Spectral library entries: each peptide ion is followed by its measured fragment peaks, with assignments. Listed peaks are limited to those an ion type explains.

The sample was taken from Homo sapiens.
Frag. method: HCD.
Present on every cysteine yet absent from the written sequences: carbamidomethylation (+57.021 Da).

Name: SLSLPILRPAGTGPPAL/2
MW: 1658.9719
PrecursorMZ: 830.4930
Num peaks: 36
155.081 2 int GP
169.097 1 int PA
173.128 24 a2+
183.149 4 int LP-CO
201.123 24 b2+
211.144 4 int LP
270.145 51 b3-H2O+
288.155 32 b3+
300.192 5 y3+
323.172 1 int GPPA
324.228 2 int LPI
373.244 4 a4+
383.229 15 b4-H2O+
397.244 24 y4+
401.240 2 b4+
411.258 1 int LSLP
454.268 8 y5+
480.328 5 int PILR
498.293 2 b5+
555.317 2 y6+
593.365 2 b6-H2O+
630.377 14 y13++
686.920 3 y14++
780.430 14 y9+
880.556 17 b8+
918.523 1 y10-H2O+
936.525 16 y10+
1049.612 14 y11+
1162.698 6 y12+
1206.713 6 b12+
1241.742 2 y13-H2O+
1242.731 2 y13-NH3+
1259.746 100 y13+
1263.744 12 b13+
1372.844 2 y14+
1459.877 5 y15+
Conf.: 99%

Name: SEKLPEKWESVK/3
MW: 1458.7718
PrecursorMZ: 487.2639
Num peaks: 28
102.055 11 Imm-E
129.102 100 y1-H2O+
130.086 18 y1-NH3+
147.113 33 y1+
159.092 19 Imm-W
189.087 35 a2+
217.083 20 b2+
242.186 5 int KL
316.157 4 y5-NH3++
333.214 11 y3+
345.177 6 b3+
355.197 5 int PEK
388.719 11 y6++
440.251 3 b4-H2O+
444.236 4 y7-H2O++
458.260 25 b4+
462.259 13 y4+
481.261 6 parent-H2O+++
501.767 27 y8++
558.311 14 y9++
613.849 4 y10-NH3++
622.357 27 y10++
648.336 33 y5+
666.340 3 b6-H2O+
686.875 5 y11++
730.391 4 parent++
776.425 14 y6+
1002.522 20 y8+
Conf.: 99%

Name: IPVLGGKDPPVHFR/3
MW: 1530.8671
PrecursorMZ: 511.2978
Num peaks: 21
110.072 16 Imm-H
120.081 36 Imm-F
175.120 27 y1+
183.149 7 a2+
211.144 23 b2+
310.213 7 b3+
328.191 25 y5++
358.172 16 int GGKD
376.715 100 y6++
459.247 18 y3+
473.601 6 y13+++
473.938 8 y13+++ isotope
555.298 7 y10++
558.314 12 y4+
611.837 26 y11++
655.365 45 y5+
661.371 8 y12++
709.899 16 y13++
752.420 99 y6+
762.451 6 b8-H2O+
780.460 7 b8+
Conf.: 99%